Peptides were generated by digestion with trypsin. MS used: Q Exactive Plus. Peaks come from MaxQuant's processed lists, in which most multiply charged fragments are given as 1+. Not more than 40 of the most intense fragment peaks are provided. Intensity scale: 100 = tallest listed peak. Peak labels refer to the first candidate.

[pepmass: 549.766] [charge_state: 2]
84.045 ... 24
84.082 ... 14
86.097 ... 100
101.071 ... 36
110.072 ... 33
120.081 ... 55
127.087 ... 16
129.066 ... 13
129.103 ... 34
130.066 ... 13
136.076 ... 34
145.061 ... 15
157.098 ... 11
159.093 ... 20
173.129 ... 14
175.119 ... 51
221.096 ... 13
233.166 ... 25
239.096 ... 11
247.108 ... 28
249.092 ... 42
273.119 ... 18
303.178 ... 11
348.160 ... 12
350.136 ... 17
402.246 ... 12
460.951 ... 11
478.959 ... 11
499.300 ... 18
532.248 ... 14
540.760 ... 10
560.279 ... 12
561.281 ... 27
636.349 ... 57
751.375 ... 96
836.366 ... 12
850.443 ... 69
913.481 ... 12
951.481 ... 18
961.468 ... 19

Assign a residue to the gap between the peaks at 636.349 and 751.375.
The residue mass of aspartate (D) is 115.027, which matches the gap of 115.026.

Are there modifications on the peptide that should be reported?
Yes, report oxidation on M1.

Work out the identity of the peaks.
751.375,y6
850.443,y7
636.349,y5
120.081,F immonium
175.119,y1
249.092,b2
101.071,Q immonium
84.045,Q-NH3 immonium
350.136,int DSF
221.096,a2
402.246,y3
348.160,b3
303.178,y2
540.760,p-H2O 2+

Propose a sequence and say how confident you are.
M(+15.99)TVDSFVQR
ID confidence: 99%

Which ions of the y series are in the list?
y1, y2, y3, y5, y6 and y7.